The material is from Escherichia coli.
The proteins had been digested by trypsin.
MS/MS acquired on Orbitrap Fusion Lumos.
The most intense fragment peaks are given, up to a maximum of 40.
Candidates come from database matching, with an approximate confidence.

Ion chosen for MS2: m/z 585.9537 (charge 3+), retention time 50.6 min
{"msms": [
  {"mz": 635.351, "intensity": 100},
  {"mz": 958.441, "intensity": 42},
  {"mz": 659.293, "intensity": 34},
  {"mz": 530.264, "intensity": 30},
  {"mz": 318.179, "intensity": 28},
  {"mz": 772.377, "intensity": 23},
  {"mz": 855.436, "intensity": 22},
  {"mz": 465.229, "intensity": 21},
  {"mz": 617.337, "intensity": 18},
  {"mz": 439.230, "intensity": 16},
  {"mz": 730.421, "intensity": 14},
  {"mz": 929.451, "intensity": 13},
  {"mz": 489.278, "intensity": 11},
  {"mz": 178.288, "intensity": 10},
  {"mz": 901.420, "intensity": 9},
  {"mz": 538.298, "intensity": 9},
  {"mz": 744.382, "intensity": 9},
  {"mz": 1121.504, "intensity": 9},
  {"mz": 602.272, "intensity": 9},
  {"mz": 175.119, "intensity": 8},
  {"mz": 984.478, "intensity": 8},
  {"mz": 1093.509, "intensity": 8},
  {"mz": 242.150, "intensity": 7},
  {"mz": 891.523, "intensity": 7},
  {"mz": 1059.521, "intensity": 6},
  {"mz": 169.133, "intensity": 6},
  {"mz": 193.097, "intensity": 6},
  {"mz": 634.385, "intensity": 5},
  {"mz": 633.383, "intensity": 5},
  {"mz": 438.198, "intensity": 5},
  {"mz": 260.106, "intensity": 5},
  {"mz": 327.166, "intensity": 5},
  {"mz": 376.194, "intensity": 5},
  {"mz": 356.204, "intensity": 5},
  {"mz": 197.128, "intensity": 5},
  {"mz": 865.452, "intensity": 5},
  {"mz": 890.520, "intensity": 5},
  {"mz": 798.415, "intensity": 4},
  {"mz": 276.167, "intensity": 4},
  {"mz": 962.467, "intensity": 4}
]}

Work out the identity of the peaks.
  635.351 y5
  958.441 b9
  659.293 b6
  318.179 y5++
  772.377 b7
  855.436 y7
  617.337 y5-H2O
  439.230 y3
  901.420 b8
  538.298 y4
  744.382 a7
  1121.504 b10
  602.272 b5
  175.119 y1
  984.478 y8
  1093.509 a10
  169.133 internal-PV-CO
  260.106 internal-QM
  356.204 b3
  197.128 internal-PV
  798.415 y6
  276.167 y2

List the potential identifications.
RAQMDGLEGYPVYTR
Est. probability: 99%

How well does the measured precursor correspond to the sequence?
From the calculated m/z, 585.9543, an error of -1.0 ppm follows.

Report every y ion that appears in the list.
y1, y2, y3, y4, y5, y6, y7 and y8.